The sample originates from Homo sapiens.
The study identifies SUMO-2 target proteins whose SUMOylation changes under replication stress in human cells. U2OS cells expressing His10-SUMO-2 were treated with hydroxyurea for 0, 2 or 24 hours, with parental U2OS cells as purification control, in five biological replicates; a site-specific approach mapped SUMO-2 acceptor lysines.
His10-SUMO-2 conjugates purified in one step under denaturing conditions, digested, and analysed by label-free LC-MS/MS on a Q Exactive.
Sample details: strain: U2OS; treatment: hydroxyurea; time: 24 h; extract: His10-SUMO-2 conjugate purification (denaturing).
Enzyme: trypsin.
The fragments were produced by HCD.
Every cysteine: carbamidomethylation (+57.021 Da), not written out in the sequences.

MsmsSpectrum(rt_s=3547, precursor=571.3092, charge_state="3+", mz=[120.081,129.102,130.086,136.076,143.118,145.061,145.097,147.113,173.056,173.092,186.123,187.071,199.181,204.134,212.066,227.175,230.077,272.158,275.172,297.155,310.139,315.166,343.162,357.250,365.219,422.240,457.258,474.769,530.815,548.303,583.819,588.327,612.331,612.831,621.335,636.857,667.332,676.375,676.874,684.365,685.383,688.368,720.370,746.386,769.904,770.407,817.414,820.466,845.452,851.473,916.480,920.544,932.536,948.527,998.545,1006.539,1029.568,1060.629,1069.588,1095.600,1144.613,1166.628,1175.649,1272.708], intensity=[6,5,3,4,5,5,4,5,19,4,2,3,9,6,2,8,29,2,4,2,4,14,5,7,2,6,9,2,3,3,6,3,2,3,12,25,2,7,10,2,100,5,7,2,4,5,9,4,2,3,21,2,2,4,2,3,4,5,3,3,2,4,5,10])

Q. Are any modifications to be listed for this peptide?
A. Yes, specifically carbamylation on the N-terminus.

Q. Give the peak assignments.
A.
- immonium F, 120.08
- y1-H2O, 129.10
- y1-NH3, 130.09
- a1, 145.06
- y1, 147.11
- b1, 173.06
- y2-H2O, 186.12
- LI-CO internal, 199.18
- y2, 204.13
- b2-H2O, 212.07
- LI internal, 227.18
- b2, 230.08
- y3, 275.17
- PPD internal, 310.14
- a3, 315.17
- b3, 343.16
- GIPP internal, 365.22
- y4, 422.24
- y12 3+, 457.26
- y9 2+, 530.82
- y10 2+, 588.33
- y11 2+, 636.86
- y12-H2O 2+, 676.38
- y12-NH3 2+, 676.87
- y12 2+, 685.38
- b13-NH3 2+, 746.39
- y9, 1060.63
- y10, 1175.65
- y11, 1272.71

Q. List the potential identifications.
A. [+43.0058]-EGIPPDQQRLIFAGK
Assignment confidence: confident, 99%